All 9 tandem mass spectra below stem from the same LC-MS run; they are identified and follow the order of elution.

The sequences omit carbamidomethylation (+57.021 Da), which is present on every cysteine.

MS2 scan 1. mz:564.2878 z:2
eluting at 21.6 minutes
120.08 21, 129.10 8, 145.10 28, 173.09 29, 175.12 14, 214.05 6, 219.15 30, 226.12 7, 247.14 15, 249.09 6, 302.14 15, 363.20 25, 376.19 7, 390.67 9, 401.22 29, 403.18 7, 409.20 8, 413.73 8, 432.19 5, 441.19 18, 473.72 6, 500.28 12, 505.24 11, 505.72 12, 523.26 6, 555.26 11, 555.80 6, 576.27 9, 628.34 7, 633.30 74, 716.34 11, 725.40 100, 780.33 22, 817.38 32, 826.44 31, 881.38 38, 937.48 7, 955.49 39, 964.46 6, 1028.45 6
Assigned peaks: a2 at 145.10, b2 at 173.09, y1 at 175.12, internal PQ at 226.12, b3 at 302.14, y6²⁺ at 363.20, y3 at 401.22, b4 at 403.18, y7²⁺ at 413.73, y4 at 500.28, y5 at 628.34, y6 at 725.40, y7 at 826.44, y8-H2O at 937.48, y8 at 955.49
ID: TAETPQVPER
Estimated confidence: very high
Runners-up: n/a
Calculated monoisotopic mass: 1126.5619 Da
Protein: SPOC domain-containing protein (TGME49_224720, S8G5M4)
Location: 412-421
Probably mixed in: VFTM(ox)GAENSR/2 at m/z 564.26, with b2 at 247.14, y3 at 376.19, y4 at 505.24, y5 at 576.27, y6 at 633.30, y7 at 780.33, y8 at 881.38, y9 at 1028.45

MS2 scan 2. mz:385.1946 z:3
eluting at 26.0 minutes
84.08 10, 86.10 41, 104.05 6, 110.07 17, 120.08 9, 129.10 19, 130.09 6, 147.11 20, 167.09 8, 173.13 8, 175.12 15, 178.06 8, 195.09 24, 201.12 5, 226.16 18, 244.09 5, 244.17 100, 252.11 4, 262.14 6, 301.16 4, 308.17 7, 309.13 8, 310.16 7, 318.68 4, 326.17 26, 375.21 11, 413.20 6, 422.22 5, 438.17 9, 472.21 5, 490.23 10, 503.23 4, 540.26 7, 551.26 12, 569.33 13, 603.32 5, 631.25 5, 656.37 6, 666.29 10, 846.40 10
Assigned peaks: imm K-NH3 at 84.08, imm L/I at 86.10, imm M at 104.05, imm H at 110.07, y1-H2O at 129.10, y1-NH3 at 130.09, y1 at 147.11, internal GH-CO at 167.09, internal GH at 195.09, y2-H2O at 226.16, internal NE at 244.09, y2 at 244.17, internal HN at 252.11, b3 at 308.17, internal GHN at 309.13, y3 at 375.21, b4 at 422.22, internal GHNE at 438.17, internal NELD at 472.21, y4 at 490.23, b5 at 551.26, y5 at 603.32, y7 at 846.40
ID: LGHNELDMPK
Estimated confidence: very high
Runners-up: n/a
Calculated monoisotopic mass: 1152.5597 Da
Protein: 2-oxoglutarate dehydrogenase, mitochondrial (TGME49_244200, S8F732)
Location: 583-592

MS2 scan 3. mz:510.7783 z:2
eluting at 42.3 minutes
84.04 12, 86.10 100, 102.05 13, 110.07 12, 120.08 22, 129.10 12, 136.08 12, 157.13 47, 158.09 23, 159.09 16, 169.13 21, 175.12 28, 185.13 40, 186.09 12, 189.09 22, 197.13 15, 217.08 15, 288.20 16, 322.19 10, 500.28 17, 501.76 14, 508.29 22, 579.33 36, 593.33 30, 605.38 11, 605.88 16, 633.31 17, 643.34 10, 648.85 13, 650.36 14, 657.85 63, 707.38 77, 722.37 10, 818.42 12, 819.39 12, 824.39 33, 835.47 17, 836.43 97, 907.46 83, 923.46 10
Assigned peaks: imm E-H2O at 84.04, imm L/I at 86.10, imm E at 102.05, imm F at 120.08, a2 at 157.13, y1-NH3 at 158.09, y1 at 175.12, b2 at 185.13, y2 at 322.19, y4 at 508.29, y5 at 579.33, y6 at 650.36, y7 at 707.38, y8-H2O at 818.42, y8 at 836.43, y9 at 907.46
ID: IAEGAASVFR
Estimated confidence: very high
Runners-up: n/a
Calculated monoisotopic mass: 1019.5400 Da
Protein: Transmembrane protein (TGME49_321690, S8GUJ4)
Location: 327-336

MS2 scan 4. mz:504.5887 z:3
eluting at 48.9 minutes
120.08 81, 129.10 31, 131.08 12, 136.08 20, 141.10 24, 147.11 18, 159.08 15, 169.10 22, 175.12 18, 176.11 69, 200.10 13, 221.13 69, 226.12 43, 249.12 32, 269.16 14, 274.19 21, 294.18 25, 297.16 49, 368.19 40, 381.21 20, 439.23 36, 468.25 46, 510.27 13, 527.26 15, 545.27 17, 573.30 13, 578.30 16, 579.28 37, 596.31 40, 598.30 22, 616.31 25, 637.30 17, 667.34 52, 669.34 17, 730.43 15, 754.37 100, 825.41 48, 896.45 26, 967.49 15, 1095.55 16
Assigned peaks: imm F at 120.08, y1-H2O at 129.10, internal AS-CO at 131.08, internal PA-CO at 141.10, y1 at 147.11, internal AS at 159.08, internal PA at 169.10, internal AQ at 200.10, a2 at 221.13, internal PAG at 226.12, b2 at 249.12, y2 at 294.18, internal PAGA at 297.16, internal PAGAA at 368.19, y3 at 381.21, internal PAGAAA at 439.23, y4 at 468.25, b6-H2O at 527.26, b6 at 545.27, y5-H2O at 578.30, y5-NH3 at 579.28, y5 at 596.31, b7-H2O at 598.30, b7 at 616.31, y6 at 667.34, b8-H2O at 669.34, y7 at 754.37, y8 at 825.41, y9 at 896.45, y10 at 967.49, y12 at 1095.55
ID: FTPAGAAAASAQSSFK
Estimated confidence: very high
Runners-up: n/a
Calculated monoisotopic mass: 1510.7416 Da
Protein: Transmembrane protein (TGME49_313080, A0A125YIQ9)
Location: 416-431

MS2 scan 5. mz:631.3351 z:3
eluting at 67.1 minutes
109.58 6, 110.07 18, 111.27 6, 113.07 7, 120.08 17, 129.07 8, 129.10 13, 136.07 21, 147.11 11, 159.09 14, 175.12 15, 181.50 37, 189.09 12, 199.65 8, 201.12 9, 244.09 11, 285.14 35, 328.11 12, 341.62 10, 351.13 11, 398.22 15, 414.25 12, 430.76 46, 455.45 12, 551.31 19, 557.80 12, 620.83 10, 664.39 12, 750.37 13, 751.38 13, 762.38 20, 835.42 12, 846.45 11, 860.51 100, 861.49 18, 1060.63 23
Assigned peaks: imm H at 110.07, y1 at 175.12, a2 at 189.09, internal SL at 201.12, b3-H2O at 328.11, y4 at 414.25, y8²⁺ at 430.76, y5 at 551.31, y6 at 664.39, y8 at 860.51, y10 at 1060.63
ID: ESEQASSLSLPVLHAAPR
Estimated confidence: high
Runners-up: n/a
Calculated monoisotopic mass: 1890.9799 Da
Protein: Transmembrane protein (TGME49_313540, S8G2U6)
Location: 597-614

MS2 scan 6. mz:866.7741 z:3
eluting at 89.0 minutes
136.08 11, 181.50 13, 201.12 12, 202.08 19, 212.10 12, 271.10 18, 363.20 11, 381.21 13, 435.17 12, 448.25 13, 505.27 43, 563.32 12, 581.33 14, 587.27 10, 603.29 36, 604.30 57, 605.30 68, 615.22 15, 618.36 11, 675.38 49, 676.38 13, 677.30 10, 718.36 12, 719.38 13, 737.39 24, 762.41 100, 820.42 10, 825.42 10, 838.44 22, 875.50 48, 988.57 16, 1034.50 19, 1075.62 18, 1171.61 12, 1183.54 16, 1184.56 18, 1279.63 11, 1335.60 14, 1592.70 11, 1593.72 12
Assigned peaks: internal VT at 201.12, internal PPSV at 381.21, y4 at 448.25, y5 at 505.27, internal PPSVVT at 581.33, internal PSEADD at 615.22, y6 at 618.36, y7 at 675.38, b7-H2O at 719.38, b7 at 737.39, y8 at 762.41, b8-H2O at 820.42, b8 at 838.44, y9 at 875.50, y10 at 988.57, y11 at 1075.62, b16-H2O at 1592.70, b16-H2O M+1 at 1593.72
ID: EQPPSVVTPSEADDASLLSGLGATTR
Estimated confidence: high
Runners-up: n/a
Calculated monoisotopic mass: 2597.2821 Da
Protein: PP2C, putative (TGME49_281580, S8GP58)
Location: 284-309

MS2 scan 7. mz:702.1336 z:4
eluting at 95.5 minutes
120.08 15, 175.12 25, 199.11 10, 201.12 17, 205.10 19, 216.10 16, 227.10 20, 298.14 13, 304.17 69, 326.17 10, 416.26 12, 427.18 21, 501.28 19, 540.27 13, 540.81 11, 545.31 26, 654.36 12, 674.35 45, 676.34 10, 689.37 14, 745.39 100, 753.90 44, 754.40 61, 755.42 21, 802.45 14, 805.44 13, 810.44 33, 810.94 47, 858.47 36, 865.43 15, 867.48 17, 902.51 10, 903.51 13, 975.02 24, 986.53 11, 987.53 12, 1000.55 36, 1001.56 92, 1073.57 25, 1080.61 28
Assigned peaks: y1 at 175.12, internal PE-CO at 199.11, internal LS at 201.12, internal SQ at 216.10, internal PE at 227.10, internal PEA at 298.14, internal PEV at 326.17, y3 at 416.26, internal PEAE at 427.18, internal PEAEL at 540.27, b9²⁺ at 540.81, y4 at 545.31, y5 at 674.35, b12²⁺ at 689.37, y6 at 745.39, b13²⁺ at 753.90, b13²⁺ M+1 at 754.40, b14²⁺ at 810.44, b14²⁺ M+1 at 810.94, y7 at 858.47, y8 at 986.53, y8 M+1 at 987.53, y9 at 1073.57, b9 at 1080.61
ID: KKQQELPEVPEAELLSQLAEEQLR
Estimated confidence: very high
Runners-up: n/a
Calculated monoisotopic mass: 2804.4920 Da
Protein: Rhoptry kinase family protein ROP11 (Incomplete catalytic triad) (ROP11, S8G6C2)
Location: 241-264

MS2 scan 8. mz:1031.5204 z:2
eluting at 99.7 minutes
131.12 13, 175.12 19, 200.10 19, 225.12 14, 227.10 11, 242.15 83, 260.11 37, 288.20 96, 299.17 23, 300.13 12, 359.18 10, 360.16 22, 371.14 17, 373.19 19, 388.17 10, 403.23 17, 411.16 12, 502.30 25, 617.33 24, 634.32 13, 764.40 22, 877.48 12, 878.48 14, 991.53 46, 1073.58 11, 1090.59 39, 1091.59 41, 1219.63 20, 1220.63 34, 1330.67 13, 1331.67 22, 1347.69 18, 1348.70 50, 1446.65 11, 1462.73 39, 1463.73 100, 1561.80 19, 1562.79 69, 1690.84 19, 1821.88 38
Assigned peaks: y1 at 175.12, b2-NH3 at 225.12, b2 at 242.15, internal QM at 260.11, y2 at 288.20, internal MQV at 359.18, b3 at 373.19, internal QMQ at 388.17, y3 at 403.23, y4 at 502.30, y5 at 617.33, y6 at 764.40, y7 at 877.48, y8 at 991.53, y9-NH3 at 1073.58, y9 at 1090.59, y9 M+1 at 1091.59, y10 at 1219.63, y11-NH3 at 1330.67, y11 at 1347.69, y12 at 1462.73, y13 at 1561.80
ID: IQMQVDQEVNLFDVDLR
Estimated confidence: very high
Runners-up: n/a
Calculated monoisotopic mass: 2061.0201 Da
Protein: Transmembrane protein (TGME49_311230, A0A125YPQ0)
Location: 3667-3683

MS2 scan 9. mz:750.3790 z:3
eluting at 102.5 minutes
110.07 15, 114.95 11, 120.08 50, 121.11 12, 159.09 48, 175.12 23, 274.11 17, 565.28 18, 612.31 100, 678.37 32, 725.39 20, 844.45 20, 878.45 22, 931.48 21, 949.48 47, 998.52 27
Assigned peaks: y1 at 175.12, y5 at 565.28, y6 at 678.37, y8 at 878.45, y9-H2O at 931.48, y9 at 949.48
ID: ERPAVDTM(ox)LSALAAELATSMR
Estimated confidence: high
Runners-up: n/a
Calculated monoisotopic mass: 2248.1192 Da
Protein: HEAT repeat-containing protein 1 (TGME49_311030, A0A125YY44)
Location: 3101-3121

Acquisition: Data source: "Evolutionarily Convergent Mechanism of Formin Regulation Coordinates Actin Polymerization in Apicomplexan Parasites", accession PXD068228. This sample is of Toxoplasma gondii ME49 origin. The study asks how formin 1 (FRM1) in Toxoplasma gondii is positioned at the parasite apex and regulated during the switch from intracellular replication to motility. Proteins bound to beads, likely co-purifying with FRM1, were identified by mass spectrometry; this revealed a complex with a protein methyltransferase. Sample conditions: strain: ME49; extract: in-gel tryptic digest. Digestion was done with trypsin. Acquisition instrument: Orbitrap Eclipse.